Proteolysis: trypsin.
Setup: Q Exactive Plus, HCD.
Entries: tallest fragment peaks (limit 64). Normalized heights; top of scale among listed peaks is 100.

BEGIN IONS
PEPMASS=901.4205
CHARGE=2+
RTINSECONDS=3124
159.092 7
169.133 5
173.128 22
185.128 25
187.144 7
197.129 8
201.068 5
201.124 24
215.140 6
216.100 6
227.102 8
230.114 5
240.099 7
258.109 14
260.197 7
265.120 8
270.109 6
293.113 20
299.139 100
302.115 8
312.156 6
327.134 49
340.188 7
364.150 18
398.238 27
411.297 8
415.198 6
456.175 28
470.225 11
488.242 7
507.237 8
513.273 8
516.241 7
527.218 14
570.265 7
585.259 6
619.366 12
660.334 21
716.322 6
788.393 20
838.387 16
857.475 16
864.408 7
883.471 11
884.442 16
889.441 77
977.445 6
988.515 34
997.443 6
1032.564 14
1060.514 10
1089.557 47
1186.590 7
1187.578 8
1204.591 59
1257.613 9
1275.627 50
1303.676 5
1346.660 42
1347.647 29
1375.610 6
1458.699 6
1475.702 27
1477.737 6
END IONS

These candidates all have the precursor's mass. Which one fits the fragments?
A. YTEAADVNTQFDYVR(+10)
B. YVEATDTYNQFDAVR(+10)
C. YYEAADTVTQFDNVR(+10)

C, i.e. YYEAADTVTQFDNVR(+10).

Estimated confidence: 0.99
Labelled peaks: 299.139 (a2); 889.441 (y7); 1204.591 (y10); 1275.627 (y11); 327.134 (b2); 1089.557 (y9); 1346.660 (y12); 988.515 (y8); 456.175 (b3); 398.238 (y3); 1475.702 (y13); 185.128 (y1); 201.124 (internal TV); 173.128 (internal TV-CO); 660.334 (y5); 788.393 (y6); 293.113 (internal YE); 364.150 (internal YEA); 527.218 (b4); 258.109 (internal AAD); 1257.613 (y11-H2O); 265.120 (internal YE-CO); 513.273 (y4); 1186.590 (y10-H2O); 230.114 (internal TQ)